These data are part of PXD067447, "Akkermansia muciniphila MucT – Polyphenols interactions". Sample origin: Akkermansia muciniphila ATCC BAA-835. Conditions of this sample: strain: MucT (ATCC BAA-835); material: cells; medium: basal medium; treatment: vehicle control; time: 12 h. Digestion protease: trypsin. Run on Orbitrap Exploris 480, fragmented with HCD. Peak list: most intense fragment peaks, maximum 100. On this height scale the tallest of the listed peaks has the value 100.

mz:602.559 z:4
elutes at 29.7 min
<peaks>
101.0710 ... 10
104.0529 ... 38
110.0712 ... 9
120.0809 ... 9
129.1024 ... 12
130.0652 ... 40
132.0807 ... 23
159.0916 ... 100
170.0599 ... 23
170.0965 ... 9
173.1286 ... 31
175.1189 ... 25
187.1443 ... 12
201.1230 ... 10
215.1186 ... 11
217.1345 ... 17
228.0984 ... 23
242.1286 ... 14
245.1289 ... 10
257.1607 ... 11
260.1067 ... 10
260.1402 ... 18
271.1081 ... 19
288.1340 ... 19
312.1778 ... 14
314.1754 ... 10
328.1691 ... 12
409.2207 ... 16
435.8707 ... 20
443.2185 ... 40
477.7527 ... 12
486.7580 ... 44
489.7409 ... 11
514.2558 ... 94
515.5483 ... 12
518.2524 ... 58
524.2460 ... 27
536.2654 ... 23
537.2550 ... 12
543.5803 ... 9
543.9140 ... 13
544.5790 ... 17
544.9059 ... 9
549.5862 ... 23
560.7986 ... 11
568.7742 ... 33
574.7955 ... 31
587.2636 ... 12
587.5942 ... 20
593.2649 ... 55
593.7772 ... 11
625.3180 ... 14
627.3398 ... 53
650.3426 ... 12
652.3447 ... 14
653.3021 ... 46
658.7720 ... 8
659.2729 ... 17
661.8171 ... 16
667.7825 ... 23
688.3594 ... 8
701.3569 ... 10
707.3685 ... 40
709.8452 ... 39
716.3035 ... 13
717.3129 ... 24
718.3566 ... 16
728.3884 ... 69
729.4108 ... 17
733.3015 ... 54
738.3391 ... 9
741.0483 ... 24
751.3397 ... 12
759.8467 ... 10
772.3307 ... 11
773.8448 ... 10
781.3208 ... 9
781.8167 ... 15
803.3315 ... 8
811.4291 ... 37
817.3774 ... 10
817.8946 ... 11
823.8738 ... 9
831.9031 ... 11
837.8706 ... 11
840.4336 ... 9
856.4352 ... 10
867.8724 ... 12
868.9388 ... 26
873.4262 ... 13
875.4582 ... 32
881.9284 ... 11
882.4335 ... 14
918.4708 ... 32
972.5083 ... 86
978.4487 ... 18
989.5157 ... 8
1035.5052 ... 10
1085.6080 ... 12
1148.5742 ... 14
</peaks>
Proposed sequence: WTGGGIVDHRQDIPFTLAMHR [secure]
Modifications: none; Intensity explained: 49%; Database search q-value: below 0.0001; From protein: Lipoate-protein ligase A-like protein (Amuc_1526, B2ULG0); Protein's organism: Akkermansia muciniphila; Order taken from the database: H9-D12
Annotated peaks: immonium Q at 101.0710, immonium M at 104.0529, immonium H at 110.0712, immonium F at 120.0809, immonium W at 159.0916, y1 at 175.1189, int PF-CO at 217.1345, int PF at 245.1289, a2 at 260.1402, b2 at 288.1340, y2 at 312.1778, y5 2+ at 314.1754, y3 at 443.2185, y8-H2O 2+ at 477.7527, y8 2+ at 486.7580, y4 at 514.2558, int DHRQ at 537.2550, y5 at 627.3398, y16 3+ at 650.3426, b12-NH3 2+ at 653.3021, b12 2+ at 661.8171, y18 3+ at 688.3594, y19 3+ at 707.3685, b13-NH3 2+ at 709.8452, b13 2+ at 718.3566, y6 at 728.3884, y20 3+ at 741.0483, y13 2+ at 811.4291, b15-NH3 2+ at 831.9031, y14 2+ at 868.9388, y7 at 875.4582, b16-NH3 2+ at 882.4335, y15 2+ at 918.4708, y8 at 972.5083